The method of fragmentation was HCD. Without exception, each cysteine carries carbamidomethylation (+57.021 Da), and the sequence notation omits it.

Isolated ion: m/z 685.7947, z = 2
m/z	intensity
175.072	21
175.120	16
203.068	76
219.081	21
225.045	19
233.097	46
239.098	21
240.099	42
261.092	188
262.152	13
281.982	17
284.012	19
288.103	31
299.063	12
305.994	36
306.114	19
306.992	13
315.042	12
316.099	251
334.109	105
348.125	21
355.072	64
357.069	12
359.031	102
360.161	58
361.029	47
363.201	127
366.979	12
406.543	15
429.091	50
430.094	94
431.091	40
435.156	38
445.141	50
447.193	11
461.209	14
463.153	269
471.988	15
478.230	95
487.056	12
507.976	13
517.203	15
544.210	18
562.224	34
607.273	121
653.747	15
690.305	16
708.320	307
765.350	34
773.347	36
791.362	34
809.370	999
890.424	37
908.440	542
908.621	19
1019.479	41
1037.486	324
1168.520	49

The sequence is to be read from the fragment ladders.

With m/z 685.7947 and charge 2+, the precursor has a neutral mass of 1369.575 Da.

y ladder (C-terminus first), start = water + proton (19.018):
y1 175.120: +156.102 = R
y2 262.152: +87.032 = S
y3 363.201: +101.049 = T
y4 478.230: +115.029 = D
y5 607.273: +129.043 = E
y6 708.320: +101.047 = T
y7 809.370: +101.050 = T
y8 908.440: +99.070 = V
y9 1037.486: +129.046 = E
y10 1168.520: +131.034 = M
From the end of the y ladder to the whole peptide (MH+): 202.06 = possibly A + M, or D + S

The b-ion series, read from the N-terminus, with a start of 1.007 (one proton):
b2 203.068: +202.061 = possibly A + M, or D + S
b3 334.109: +131.041 = M
b4 463.153: +129.044 = E
b5 562.224: +99.071 = V

From these steps alone: <gap 202.061>MEVTTEDTSR.

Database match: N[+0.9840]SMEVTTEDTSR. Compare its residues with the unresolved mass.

- N[+0.9840]S: calculated 202.059, observed 202.061
The whole peptide comes to 1369.567 Da, against 1369.575 measured.

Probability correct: 0.99
Ions assigned:
- a2, 175.072
- y1, 175.120
- b2, 203.068
- internal-SM, 219.081
- internal-ME-28, 233.097
- internal-ME, 261.092
- y2, 262.152
- a3, 306.114
- b3-18, 316.099
- b3, 334.109
- internal-SME, 348.125
- internal-MEV, 360.161
- y3, 363.201
- a4, 435.156
- b4-18, 445.141
- internal-SMEV, 447.193
- internal-MEVT, 461.209
- b4, 463.153
- y4, 478.230
- b5-18, 544.210
- b5, 562.224
- y5, 607.273
- y6-18, 690.305
- y6, 708.320
- y7-18, 791.362
- y7, 809.370
- y8-18, 890.424
- y8, 908.440
- y9-18, 1019.479
- y9, 1037.486
- y10, 1168.520